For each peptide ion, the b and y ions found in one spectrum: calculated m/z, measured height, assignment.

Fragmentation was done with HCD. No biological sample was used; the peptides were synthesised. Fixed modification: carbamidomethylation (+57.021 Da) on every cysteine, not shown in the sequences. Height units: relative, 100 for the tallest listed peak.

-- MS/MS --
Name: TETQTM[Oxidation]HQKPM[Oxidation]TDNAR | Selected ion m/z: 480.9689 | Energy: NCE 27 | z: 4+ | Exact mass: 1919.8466
231.098 15 b2, 360.199 2 y3, 410.685 5 y7^2+, 474.732 2 y8^2+, 475.226 1 y4, 487.891 5 y12^3+, 530.577 3 y13^3+, 538.761 2 y9^2+,
564.259 100 y14^3+, 607.274 20 y15^3+, 680.808 2 y11^2+, 731.332 9 y12^2+, 820.362 3 y7

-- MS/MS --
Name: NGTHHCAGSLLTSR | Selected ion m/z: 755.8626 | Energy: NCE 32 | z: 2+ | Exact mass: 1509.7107
172.072 2 b2, 175.119 10 y1, 262.151 4 y2, 273.119 3 b3, 363.199 9 y3, 410.178 21 b4, 476.283 6 y4, 518.225 2 b10^2+,
547.237 19 b5, 551.277 40 y10^2+, 589.367 3 y5, 619.807 41 y11^2+, 670.330 8 y12^2+, 676.399 4 y6, 698.841 14 y13^2+, 707.268 7 b6,
733.420 21 y7, 778.305 6 b7, 804.457 40 y8, 835.326 2 b8, 922.358 3 b9, 964.488 100 y9, 1035.443 3 b10, 1101.547 88 y10,
1148.527 5 b11, 1238.606 12 y11, 1249.574 2 b12

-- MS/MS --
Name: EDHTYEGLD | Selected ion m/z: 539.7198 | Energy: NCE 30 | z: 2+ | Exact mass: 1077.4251
134.045 55 y1, 247.129 11 y2, 304.150 6 y3, 382.136 13 b3, 416.659 4 b7^2+, 483.183 20 b4, 646.247 11 b5, 775.289 16 b6,
832.311 100 b7, 945.395 13 b8

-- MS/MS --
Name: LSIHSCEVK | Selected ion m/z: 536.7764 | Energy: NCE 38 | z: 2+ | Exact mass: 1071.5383
147.113 81 y1, 201.123 29 b2, 246.181 55 y2, 375.224 7 y3, 380.176 76 y6^2+, 436.718 8 y7^2+, 451.266 16 b4, 480.234 14 y8^2+,
535.254 29 y4, 538.298 11 b5, 622.286 100 y5, 759.345 93 y6, 827.372 18 b7, 872.429 20 y7, 959.461 17 y8

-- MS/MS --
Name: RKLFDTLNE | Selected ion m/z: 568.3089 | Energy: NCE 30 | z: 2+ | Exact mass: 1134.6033
148.060 7 y1, 262.103 100 y2, 375.187 2 y3, 381.219 5 b6^2+, 398.287 3 b3, 437.761 6 b7^2+, 494.782 11 b8^2+, 545.356 3 b4,
660.383 12 b5, 761.430 9 b6, 874.515 27 b7

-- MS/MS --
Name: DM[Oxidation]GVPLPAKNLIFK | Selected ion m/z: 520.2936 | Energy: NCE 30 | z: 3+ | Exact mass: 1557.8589
147.113 12 y1, 263.070 15 b2, 294.181 10 y2, 320.091 13 b3, 381.747 2 y6^2+, 407.265 2 y3, 419.159 11 b4, 465.792 55 y8^2+,
516.212 5 b5, 522.334 4 y9^2+, 570.861 100 y10^2+, 576.808 2 b11^2+, 620.395 8 y11^2+, 629.296 3 b6, 633.350 2 b12^2+, 634.392 4 y5,
648.906 70 y12^2+, 722.423 23 y13^2+, 762.487 3 y6, 833.524 4 y7, 930.577 31 y8, 1043.661 2 y9, 1140.714 4 y10

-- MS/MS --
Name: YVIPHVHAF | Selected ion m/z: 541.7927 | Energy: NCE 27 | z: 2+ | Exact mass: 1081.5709
166.086 5 y1, 237.123 4 y2, 263.139 88 b2, 305.658 5 y5^2+, 354.185 23 y6^2+, 374.182 12 y3, 376.223 8 b3, 410.727 20 y7^2+,
423.735 3 b7^2+, 459.253 4 b8^2+, 460.261 2 y8^2+, 473.251 8 y4, 610.310 10 y5, 707.362 100 y6, 709.403 1 b6, 820.446 30 y7,
846.462 3 b7, 919.515 4 y8